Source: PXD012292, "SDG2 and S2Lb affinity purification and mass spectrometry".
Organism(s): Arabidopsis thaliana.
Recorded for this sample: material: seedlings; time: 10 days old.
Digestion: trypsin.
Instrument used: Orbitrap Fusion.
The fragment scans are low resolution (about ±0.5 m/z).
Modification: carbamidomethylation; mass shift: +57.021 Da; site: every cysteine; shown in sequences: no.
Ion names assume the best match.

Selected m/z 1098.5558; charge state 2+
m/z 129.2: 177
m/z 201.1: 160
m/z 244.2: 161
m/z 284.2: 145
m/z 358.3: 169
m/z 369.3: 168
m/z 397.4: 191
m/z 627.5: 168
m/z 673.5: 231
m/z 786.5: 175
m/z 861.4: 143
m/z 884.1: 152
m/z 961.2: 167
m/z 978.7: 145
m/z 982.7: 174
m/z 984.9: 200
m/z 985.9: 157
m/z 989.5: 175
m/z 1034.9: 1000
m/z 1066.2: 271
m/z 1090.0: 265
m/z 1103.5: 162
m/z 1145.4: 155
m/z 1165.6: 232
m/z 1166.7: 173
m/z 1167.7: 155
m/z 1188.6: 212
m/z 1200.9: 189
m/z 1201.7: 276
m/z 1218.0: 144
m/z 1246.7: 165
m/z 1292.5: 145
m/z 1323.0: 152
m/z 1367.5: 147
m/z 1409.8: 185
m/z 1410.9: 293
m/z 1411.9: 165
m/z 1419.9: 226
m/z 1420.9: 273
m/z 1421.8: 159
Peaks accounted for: none
Proposed peptides: unassigned